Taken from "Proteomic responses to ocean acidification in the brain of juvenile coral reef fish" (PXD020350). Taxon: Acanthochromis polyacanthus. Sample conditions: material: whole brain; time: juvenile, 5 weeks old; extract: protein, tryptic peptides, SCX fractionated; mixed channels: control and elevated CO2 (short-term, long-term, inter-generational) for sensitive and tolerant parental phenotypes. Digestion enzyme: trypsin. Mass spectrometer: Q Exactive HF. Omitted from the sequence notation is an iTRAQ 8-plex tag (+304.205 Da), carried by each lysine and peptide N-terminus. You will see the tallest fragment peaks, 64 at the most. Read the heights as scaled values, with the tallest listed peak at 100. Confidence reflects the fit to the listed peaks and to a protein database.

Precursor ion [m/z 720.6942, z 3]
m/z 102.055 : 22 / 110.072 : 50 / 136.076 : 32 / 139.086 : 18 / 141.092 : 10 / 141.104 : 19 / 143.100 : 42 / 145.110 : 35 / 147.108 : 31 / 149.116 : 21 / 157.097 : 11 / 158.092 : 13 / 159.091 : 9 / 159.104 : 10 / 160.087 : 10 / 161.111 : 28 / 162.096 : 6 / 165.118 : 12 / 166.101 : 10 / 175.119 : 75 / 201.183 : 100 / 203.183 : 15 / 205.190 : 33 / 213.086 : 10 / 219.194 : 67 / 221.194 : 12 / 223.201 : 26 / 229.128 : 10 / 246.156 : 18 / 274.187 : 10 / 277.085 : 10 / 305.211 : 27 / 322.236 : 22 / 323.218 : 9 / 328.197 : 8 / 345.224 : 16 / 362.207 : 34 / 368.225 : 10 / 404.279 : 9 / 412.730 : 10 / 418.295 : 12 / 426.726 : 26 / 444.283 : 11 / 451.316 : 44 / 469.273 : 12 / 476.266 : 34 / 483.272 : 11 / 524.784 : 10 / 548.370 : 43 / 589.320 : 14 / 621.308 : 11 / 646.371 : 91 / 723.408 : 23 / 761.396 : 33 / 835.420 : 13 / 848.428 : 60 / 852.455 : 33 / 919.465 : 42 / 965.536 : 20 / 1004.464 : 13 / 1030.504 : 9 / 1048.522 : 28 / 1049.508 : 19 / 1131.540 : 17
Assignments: 175.119 y1+ | 246.156 y2+ | 345.224 y3+ | 476.266 y4+ | 646.371 y6+ | 761.396 y7+ | 848.428 y8+ | 919.465 y9+ | 723.408 b3+ | 362.207 b3++ | 852.455 b4+ | 426.726 b4++ | 965.536 b5+ | 483.272 b5++ | 621.308 b7++ | 158.092 y1-NH3+ | 229.128 y2-NH3+ | 328.197 y3-NH3+ | 1030.504 y10-H2O+ | 1131.540 y11-CH4SO+ | 835.420 b4-NH3+ | 102.055 imm(E) | 305.211 cleaved tag
Sequences that fit:
- RFDEIM(ox)EASDGIMVAR	99%
PTMs: oxidation on M6; Molecular formula: C84[13C]7H150N25[15N]O30S2; Monoisotopic mass: 2159.0658 Da; Cleavages seen: 11 of 15; Observed mass: 2159.061 Da; Residues the ladder does not order: R1-D3, M6-E7, G11-I12